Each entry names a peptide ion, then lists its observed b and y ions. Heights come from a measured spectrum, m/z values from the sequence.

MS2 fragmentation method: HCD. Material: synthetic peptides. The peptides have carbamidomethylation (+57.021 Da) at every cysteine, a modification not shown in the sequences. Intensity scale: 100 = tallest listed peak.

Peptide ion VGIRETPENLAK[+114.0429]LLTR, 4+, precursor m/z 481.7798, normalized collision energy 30
157.097 8 b2
175.119 23 y1
276.167 56 y2
328.690 5 b6++
372.740 23 y5++
389.251 76 y3
408.259 15 y6++
464.801 12 y7++
498.759 30 b9++
502.335 100 y4
555.301 22 b10++
590.007 14 y14+++
609.015 32 y15+++
634.870 24 y10++
656.373 45 b6
744.473 56 y5
768.431 6 b13++
815.510 50 y6
882.468 18 b8
928.594 6 y7
996.511 15 b9
1042.637 8 y8

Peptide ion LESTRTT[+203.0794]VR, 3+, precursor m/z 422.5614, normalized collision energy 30
175.119 14 y1
243.134 10 b2
468.759 3 y6++
512.275 100 y7++
576.796 79 y8++
679.362 1 y4

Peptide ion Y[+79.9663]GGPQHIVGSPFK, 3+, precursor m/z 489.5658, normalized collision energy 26
147.113 8 y1
294.181 1 y2
301.058 22 b2
358.080 5 b3
360.629 5 b6++
391.234 13 y3
417.171 6 b7++
442.753 14 y8++
466.705 4 b8++
478.266 3 y4
506.782 2 y9++
535.287 44 y5
555.309 45 y10++
583.191 1 b5
583.819 100 y11++
612.330 91 y12++
634.356 25 y6
720.250 15 b6
747.440 10 y7
833.334 13 b7
884.499 10 y8

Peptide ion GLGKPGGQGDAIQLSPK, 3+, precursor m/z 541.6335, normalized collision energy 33
147.113 7 y1
171.113 24 b2
228.134 2 b3
244.166 37 y2
331.198 29 y3
343.216 4 y6++
356.229 1 b4
434.220 3 b10++
444.282 13 y4
469.738 1 b11++
526.280 2 b12++
567.325 4 b7
572.340 35 y5
634.336 100 y13++
685.424 20 y6
695.383 4 b8
726.894 83 y15++
752.405 2 b9
756.461 17 y7
867.432 6 b10
871.488 8 y8
928.510 20 y9
938.469 12 b11
1051.553 2 b12
1056.568 2 y10
1113.590 3 y11
1170.611 5 y12
1267.664 7 y13

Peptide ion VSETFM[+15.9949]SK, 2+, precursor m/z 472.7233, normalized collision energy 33
147.113 45 y1
187.108 40 b2
234.145 29 y2
381.180 46 y3
528.249 38 y4
629.296 67 y5
758.339 50 y6
845.371 100 y7